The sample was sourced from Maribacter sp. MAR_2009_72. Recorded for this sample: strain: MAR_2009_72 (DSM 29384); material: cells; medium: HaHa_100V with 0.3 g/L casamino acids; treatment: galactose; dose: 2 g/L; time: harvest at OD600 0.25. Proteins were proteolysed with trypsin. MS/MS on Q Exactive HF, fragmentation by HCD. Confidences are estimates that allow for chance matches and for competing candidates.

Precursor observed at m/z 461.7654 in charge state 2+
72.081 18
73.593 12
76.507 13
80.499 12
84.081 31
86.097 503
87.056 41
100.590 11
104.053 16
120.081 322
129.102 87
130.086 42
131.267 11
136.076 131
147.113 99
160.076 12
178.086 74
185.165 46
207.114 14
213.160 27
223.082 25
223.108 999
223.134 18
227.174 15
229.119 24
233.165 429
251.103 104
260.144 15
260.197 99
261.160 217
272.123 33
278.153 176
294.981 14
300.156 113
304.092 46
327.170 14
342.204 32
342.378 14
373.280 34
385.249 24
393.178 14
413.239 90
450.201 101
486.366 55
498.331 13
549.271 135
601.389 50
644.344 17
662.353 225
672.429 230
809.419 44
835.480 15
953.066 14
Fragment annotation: y1+ (147.113); y2+ (260.197); y3+ (373.280); y4+ (486.366); y5+ (601.389); y6+ (672.429); b2+ (251.103); y1-H2O+ (129.102); y1-NH3+ (130.086); a2+ (223.108); internal LL (227.174); internal DL (229.119); internal ADL (300.156); internal DLL (342.204); internal ADLL (413.239); K-NH3 immonium (84.081); L/I immonium (86.097); Y immonium (136.076)
Sequence: SYADLLLK
Probability: 99%
Calculated monoisotopic mass: 921.5171 Da | Mass error: -1.0 ppm | Intensity explained: 55% | Bond coverage: 6 of 7 | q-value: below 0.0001 | Neutral mass: 921.516 Da